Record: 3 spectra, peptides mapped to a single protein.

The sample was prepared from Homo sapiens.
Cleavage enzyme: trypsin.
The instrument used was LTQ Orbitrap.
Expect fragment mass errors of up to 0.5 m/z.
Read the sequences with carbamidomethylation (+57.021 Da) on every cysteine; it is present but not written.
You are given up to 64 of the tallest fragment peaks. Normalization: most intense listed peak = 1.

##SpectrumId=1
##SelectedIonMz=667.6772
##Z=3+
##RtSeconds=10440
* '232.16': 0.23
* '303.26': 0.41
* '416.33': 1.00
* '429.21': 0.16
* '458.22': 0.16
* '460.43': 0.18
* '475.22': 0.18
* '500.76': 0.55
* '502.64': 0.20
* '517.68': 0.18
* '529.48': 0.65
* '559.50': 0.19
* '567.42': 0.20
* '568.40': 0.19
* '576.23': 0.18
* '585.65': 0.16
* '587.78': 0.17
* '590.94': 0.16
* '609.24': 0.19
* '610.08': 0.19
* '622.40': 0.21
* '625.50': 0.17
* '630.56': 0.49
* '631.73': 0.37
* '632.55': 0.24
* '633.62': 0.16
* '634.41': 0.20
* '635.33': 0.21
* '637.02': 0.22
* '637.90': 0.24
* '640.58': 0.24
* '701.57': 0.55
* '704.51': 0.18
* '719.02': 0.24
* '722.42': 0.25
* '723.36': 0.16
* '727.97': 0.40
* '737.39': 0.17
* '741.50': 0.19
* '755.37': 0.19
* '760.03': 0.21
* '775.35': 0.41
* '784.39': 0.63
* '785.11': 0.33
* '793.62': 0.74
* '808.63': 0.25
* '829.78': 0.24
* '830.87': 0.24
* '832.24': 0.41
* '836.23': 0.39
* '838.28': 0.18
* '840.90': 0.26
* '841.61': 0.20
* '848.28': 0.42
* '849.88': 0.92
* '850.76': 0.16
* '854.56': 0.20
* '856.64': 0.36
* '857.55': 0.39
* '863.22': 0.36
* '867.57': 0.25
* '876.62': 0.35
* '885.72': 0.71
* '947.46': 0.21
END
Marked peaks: 232.16 [y2], 303.26 [y3], 416.33 [y4], 529.48 [y5], 630.56 [y6], 701.57 [y7], 475.22 [y9++], 576.23 [y11++], 640.58 [y12++], 609.24 [b5], 722.42 [b6], 793.62 [b14++], 849.88 [b15++], 885.72 [b16++], 704.51 [b6-H2O], 947.46 [b8-H2O], 723.36 [b6 isotope]
Call: ETHQLLQDSTM(ox)ATLLAGR, confident

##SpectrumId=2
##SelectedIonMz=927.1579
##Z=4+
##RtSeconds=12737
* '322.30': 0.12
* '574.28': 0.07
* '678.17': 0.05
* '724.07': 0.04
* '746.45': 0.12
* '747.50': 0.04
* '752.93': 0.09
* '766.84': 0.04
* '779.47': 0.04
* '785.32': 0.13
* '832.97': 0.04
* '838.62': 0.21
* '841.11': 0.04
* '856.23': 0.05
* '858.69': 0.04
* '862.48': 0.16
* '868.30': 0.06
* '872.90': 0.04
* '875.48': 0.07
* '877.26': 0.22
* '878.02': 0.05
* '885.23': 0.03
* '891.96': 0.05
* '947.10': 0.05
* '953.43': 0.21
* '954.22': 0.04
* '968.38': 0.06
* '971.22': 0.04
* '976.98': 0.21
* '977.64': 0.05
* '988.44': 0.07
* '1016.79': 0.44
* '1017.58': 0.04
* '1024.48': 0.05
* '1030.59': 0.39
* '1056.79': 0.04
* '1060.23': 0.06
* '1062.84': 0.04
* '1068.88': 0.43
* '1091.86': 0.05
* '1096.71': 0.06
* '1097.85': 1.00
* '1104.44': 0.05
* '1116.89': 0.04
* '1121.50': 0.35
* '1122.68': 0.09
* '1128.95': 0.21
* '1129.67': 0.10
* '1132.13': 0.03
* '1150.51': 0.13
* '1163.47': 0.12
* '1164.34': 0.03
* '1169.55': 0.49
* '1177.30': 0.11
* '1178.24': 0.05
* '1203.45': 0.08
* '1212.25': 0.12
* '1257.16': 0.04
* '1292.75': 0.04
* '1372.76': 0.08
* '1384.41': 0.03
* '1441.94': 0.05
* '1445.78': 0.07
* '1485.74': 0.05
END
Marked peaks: 322.30 [y2], 574.28 [y4], 746.45 [y6], 875.48 [y7], 988.44 [y8], 1445.78 [y12], 968.38 [y17++], 1016.79 [y18++], 1060.23 [y19++], 752.93 [y20+++], 1177.30 [y21++], 785.32 [y21+++], 1257.16 [y22++], 1292.75 [y23++], 862.48 [y23+++], 1372.76 [y24++], 953.43 [y25+++], 976.98 [y26+++], 1030.59 [y27+++], 1068.88 [y28+++], 1097.85 [y29+++], 1121.50 [y30+++], 1150.51 [y31+++], 1169.55 [y32+++], 1163.47 [y32-H2O+++], 1128.95 [y20++ or b32+++], 747.50 [y6 isotope]
Call: VTGSASDCALCACPHSPPASFSPTCVLEGDHDFR, confident

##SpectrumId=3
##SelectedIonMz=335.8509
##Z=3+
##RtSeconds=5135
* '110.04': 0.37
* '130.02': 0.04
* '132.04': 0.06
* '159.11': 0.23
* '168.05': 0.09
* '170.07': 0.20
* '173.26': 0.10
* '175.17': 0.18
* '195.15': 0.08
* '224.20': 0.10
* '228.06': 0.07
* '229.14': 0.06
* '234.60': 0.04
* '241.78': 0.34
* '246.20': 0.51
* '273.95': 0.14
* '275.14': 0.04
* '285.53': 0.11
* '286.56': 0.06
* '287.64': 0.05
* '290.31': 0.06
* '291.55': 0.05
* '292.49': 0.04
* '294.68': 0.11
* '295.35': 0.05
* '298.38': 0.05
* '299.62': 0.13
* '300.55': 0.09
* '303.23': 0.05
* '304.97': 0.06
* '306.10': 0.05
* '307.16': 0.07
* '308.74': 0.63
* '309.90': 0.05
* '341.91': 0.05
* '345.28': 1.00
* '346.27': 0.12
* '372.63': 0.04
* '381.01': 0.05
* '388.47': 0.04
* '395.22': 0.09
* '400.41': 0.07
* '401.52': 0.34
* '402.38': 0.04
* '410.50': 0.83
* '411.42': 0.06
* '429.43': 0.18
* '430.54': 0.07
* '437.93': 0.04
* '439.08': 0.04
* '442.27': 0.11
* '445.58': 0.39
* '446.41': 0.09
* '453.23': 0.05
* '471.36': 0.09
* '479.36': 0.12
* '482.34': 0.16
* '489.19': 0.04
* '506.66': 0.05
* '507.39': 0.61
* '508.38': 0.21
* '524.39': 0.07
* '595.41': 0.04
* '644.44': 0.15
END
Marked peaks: 175.17 [y1], 246.20 [y2], 345.28 [y3], 173.26 [y3++], 482.34 [y4], 241.78 [y4++], 595.41 [y5], 298.38 [y5++], 341.91 [y6++], 410.50 [y7++], 273.95 [y7+++], 524.39 [b4], 110.04 [Imm-H], 159.11 [Imm-W]
Call: WHSIHVAR, confident

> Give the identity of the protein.
Laminin subunit alpha-1 (LAMA1, P25391).